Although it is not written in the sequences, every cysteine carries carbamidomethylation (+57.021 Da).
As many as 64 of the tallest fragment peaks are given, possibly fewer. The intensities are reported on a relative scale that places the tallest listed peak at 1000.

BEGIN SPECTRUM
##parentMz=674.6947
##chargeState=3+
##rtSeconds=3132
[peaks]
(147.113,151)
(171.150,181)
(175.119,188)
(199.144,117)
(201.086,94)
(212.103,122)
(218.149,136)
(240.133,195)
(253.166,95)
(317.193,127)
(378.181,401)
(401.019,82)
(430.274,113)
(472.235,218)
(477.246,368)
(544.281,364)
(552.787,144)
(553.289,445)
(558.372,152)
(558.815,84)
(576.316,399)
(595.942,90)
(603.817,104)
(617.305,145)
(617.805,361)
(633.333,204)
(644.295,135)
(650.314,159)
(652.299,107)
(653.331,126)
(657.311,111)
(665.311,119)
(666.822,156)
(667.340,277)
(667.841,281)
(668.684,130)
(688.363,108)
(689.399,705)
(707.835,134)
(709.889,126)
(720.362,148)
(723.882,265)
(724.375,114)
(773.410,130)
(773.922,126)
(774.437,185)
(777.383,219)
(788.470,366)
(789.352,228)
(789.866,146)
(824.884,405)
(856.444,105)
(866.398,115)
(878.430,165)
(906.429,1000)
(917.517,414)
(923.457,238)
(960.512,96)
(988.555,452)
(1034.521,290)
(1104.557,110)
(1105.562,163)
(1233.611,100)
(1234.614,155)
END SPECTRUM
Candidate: IREYASGEKAEVIVVCAK (prob. 0.99)
PTMs: only the fixed ones; Molecular formula: C88H148N24O28S; Precursor error: +0.4 ppm; Cleavages seen: 13 of 17; Protein's organism: Bacillus atrophaeus; Order not shown by the fragments: I1-A5
Ion assignments:
147.113,y1
218.149,y2
378.181,y3
477.246,y4
576.316,y5
689.399,y6
788.470,y7
917.517,y8
988.555,y9
558.815,y10^2
633.333,b5
720.362,b6
777.383,b7
906.429,b8
1034.521,b9
1105.562,b10
553.289,b10^2
1234.614,b11
617.805,b11^2
667.340,b12^2
723.882,b13^2
773.410,b14^2
253.166,b2-17
544.281,b4-18
878.430,a8
668.684,parent-18^3
171.150,int VV-28
199.144,int VV
201.086,int AE
667.841,b12^2 iso1

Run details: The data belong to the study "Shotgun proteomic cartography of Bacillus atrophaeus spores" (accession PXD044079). The material is from Bacillus atrophaeus ATCC 9372. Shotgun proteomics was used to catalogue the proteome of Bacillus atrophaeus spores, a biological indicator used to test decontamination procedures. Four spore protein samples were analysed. Recorded for this sample: strain: ATCC 9372; material: spores; extract: SDS-PAGE single band, trypsin digest. Enzymatic digestion was performed using trypsin. Measured on Q Exactive HF.